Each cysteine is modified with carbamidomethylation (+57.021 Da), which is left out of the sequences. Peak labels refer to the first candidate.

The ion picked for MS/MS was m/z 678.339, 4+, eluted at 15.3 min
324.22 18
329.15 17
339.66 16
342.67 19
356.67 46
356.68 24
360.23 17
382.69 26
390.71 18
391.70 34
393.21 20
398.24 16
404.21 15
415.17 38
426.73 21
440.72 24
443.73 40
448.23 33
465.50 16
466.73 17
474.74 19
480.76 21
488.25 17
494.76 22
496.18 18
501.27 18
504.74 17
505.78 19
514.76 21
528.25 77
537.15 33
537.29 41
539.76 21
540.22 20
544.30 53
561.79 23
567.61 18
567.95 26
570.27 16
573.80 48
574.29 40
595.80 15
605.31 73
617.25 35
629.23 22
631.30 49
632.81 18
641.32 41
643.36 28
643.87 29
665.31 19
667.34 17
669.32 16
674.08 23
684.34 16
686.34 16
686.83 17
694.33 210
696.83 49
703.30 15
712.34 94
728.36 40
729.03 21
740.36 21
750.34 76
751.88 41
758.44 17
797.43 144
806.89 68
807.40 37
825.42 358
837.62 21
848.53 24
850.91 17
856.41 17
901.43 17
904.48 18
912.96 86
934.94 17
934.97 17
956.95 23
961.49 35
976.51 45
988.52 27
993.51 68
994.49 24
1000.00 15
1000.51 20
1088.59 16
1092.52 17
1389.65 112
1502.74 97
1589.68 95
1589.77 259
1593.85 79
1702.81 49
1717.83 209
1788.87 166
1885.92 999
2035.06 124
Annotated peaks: y_9^2 573.80, y_10^2 631.30, y_11 1389.65, y_12 1502.74, y_12^2 751.88, y_13 1589.77, y_14 1717.83, y_15 1788.87, y_16 1885.92, y_17^2 1000.00, y_19^3 728.36, b_4 528.25, b_6 712.34, b_6^2 356.67, b_7 825.42, b_9 993.51, y_8-NH3^2 514.76, y_11-NH3^2 686.83, y_14-NH3^2 850.91, y_16-NH3^2 934.94, b_6-H2O 694.33, b_7-H2O 807.40, b_7-H2O^2 404.21, b_9-H2O^2 488.25, b_11-H2O^2 595.80, a_6 684.34, a_7 797.43, precursor-NH3^4 674.08, YHN internal 415.17
Possible identities:
1) LYHNPSLPAQSIQDTRDDELLER (0.90)
Mods: none
Molecular formula: C116H184N34O41
Calculated mass: 2709.3358 Da
Intensity explained: 60%
Bonds covered: 10 of 22
Neutral mass: 2709.327 Da

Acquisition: Sample source (organism): Saccharomyces cerevisiae. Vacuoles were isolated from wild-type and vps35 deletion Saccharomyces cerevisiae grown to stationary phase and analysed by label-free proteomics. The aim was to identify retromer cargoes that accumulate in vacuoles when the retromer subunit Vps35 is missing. Conditions of this sample: strain: BY4741; material: isolated vacuoles; genotype: vps35 deletion; time: stationary phase. Cleaved with trypsin. The mass spectrometer was timsTOF Pro.